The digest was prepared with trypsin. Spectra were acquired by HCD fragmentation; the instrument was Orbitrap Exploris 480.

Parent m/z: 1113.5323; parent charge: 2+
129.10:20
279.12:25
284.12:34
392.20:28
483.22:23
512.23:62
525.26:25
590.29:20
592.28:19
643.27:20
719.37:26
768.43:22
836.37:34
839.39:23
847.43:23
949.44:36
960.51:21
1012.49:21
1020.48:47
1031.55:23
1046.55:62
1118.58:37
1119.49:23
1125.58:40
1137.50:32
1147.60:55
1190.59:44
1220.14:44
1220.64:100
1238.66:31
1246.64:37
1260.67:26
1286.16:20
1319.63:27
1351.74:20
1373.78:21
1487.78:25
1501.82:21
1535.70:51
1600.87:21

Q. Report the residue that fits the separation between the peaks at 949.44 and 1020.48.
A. gap=71.04; residue=alanine (A); residue mass=71.04

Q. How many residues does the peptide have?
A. The peptide has 20 residues.

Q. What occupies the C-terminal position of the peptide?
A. R, arginine.

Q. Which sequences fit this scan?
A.
1. MFLAEVSEEGLALMDDQTAR | very likely, 90%

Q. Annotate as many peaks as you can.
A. 279.12 (b(2)); 392.20 (b(3)); 590.29 (y(5)); 592.28 (b(5)); 836.37 (y(7)); 949.44 (y(8)); 1020.48 (y(9)); 1190.59 (y(11)); 1319.63 (y(12)); 1535.70 (y(14))
Probable second peptide in the scan: TLISDAQFLILDEPAAGLDPK [z=2] - 768.43 (y(8)); 1012.49 (y(10)); 1125.58 (y(11)); 1238.66 (y(12)); 1351.74 (y(13))